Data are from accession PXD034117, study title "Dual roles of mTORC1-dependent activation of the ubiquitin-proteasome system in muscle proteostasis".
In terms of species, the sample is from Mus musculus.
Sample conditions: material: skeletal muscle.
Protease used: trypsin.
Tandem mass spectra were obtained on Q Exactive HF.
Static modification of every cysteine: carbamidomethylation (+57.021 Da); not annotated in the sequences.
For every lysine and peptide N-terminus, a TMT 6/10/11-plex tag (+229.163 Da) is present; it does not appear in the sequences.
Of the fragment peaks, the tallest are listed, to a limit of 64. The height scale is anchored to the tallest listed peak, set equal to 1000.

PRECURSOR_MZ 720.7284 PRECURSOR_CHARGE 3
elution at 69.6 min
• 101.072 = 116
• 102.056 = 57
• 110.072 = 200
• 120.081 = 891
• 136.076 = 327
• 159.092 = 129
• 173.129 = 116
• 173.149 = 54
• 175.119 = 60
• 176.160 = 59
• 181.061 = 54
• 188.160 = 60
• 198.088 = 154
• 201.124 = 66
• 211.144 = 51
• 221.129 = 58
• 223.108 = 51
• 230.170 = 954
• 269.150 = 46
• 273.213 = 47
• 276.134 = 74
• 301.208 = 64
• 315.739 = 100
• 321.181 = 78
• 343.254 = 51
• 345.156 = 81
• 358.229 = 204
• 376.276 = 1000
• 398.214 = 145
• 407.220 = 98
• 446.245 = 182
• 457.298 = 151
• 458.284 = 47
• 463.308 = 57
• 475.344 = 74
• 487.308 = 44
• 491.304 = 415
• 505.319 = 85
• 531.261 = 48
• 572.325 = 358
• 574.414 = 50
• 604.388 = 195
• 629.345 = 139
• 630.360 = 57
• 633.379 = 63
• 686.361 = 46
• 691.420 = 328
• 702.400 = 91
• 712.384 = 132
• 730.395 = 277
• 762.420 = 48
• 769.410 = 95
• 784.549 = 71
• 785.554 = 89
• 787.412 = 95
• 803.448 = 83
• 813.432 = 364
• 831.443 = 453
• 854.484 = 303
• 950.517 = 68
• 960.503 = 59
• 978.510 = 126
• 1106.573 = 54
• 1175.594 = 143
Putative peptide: QVDGTTFQSIYSLDK - 0.99
Modifications: only the fixed ones
Elemental formula: C91[13C]8H156N20[15N]2O31
Precursor mass error: +5.4 ppm
Matched intensity: 72%
Protein: Large ribosomal subunit protein mL62 (Mrpl58, Q8R035)
Position in protein: 33-47
Protein's organism: Mus musculus
Observed mass: 2159.163 Da
Fragment annotation: y1 376.276; y2 491.304; y3 604.388; y4 691.420; y5 854.484; b1 358.229; b2 457.298; b3 572.325; b4 629.345; b5 730.395; b6 831.443; b7 978.510; b8 1106.573; b5-H2O 712.384; b6-H2O 813.432; b7-H2O 960.503; b9-H2O 1175.594; a5 702.400; a6 803.448; a7 950.517; internal-SI-CO 173.129; internal-SI 201.124; internal-FQ 276.134; Imm-Q 101.072; Imm-F 120.081; Imm-Y 136.076; cleaved tag 230.170